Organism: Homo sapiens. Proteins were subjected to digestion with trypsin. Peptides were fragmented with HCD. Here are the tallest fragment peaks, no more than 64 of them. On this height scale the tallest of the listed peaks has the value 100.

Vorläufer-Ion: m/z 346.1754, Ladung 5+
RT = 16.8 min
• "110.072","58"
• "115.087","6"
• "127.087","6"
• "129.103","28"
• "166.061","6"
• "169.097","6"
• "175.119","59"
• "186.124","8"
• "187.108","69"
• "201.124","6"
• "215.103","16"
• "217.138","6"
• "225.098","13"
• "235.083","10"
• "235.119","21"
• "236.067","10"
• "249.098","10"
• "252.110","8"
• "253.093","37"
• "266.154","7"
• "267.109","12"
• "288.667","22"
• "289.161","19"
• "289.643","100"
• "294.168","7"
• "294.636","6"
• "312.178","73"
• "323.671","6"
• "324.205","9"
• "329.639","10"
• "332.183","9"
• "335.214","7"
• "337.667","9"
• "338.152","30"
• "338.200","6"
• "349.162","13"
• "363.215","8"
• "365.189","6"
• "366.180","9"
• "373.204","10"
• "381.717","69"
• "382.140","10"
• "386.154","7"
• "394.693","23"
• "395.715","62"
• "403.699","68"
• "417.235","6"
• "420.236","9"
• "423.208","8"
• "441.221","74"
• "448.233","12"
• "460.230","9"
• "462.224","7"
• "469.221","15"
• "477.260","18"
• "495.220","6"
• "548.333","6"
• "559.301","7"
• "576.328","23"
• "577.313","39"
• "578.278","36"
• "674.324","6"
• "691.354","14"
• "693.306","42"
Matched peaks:
  175.12 y1
  312.18 y2
  441.22 y3
  578.28 y4
  289.64 y4 2+
  693.31 y5
  403.70 y6 2+
  469.22 y7 2+
  462.22 y11 3+
  215.10 b2
  577.31 b5
  289.16 b5 2+
  691.35 b6
  395.72 b7 2+
  294.17 y2-H2O
  423.21 y3-H2O
  338.15 y5-H2O 2+
  394.69 y6-H2O 2+
  559.30 b5-H2O
  674.32 b6-NH3
  337.67 b6-NH3 2+
  187.11 a2
  225.10 int(DH-CO)
  235.12 int(PH)
  249.10 int(HE-H2O)
  252.11 int(HN)
  253.09 int(DH)
  267.11 int(HE)
  349.16 int(PHN)
  363.22 int(KPH)
  366.18 int(IDH)
  448.23 int(PHNV)
  477.26 int(KPHN)
  495.22 int(IDHE)
  110.07 Imm-H
Match: DVKPHNVMIDHEHR (confidence 99%)
Formula: C73H115N25O22S; Calculated mass: 1725.8369 Da; Observed mass: 1725.841 Da; Residues the ladder does not order: D1-V2, P4-H5